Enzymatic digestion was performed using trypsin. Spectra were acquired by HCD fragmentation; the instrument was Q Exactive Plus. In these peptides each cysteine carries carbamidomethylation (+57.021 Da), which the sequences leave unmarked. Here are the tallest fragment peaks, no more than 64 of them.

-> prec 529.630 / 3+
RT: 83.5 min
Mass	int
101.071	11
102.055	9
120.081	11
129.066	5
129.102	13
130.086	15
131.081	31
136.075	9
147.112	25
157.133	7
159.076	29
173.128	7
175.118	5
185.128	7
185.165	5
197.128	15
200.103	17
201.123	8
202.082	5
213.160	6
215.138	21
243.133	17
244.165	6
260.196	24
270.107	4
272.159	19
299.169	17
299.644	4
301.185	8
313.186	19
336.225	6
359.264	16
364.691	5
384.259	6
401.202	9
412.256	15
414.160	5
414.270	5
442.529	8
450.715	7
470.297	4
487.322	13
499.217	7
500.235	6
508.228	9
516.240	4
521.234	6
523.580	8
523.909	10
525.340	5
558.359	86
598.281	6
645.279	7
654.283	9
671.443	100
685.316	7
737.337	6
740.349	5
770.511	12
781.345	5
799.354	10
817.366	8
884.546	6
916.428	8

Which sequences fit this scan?
- SAIEGTGSNVLAQVLK (prob. 99%)

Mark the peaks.
147.11 = y1; 260.20 = y2; 359.26 = y3; 487.32 = y4; 244.17 = y4^2; 558.36 = y5; 671.44 = y6; 336.23 = y6^2; 770.51 = y7; 884.55 = y8; 159.08 = b2; 272.16 = b3; 401.20 = b4; 817.37 = b9; 916.43 = b10; 129.10 = y1-H2O; 130.09 = y1-NH3; 470.30 = y4-NH3; 598.28 = b7-H2O; 685.32 = b8-H2O; 799.35 = b9-H2O; 131.08 = a2; 157.13 = AI-CO internal; 185.13 = AI internal; 185.17 = VL-CO internal; 200.10 = AQ internal; 202.08 = SN internal; 213.16 = VL internal; 215.14 = IE-CO internal; 243.13 = IE internal; 299.17 = AQV internal; 313.19 = LAQ internal; 412.26 = VLAQ internal; 101.07 = imm Q; 102.06 = imm E

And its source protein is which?
Uncharacterized protein (AXG93_2953s1130, A0A176WNT8), residues 203 to 218.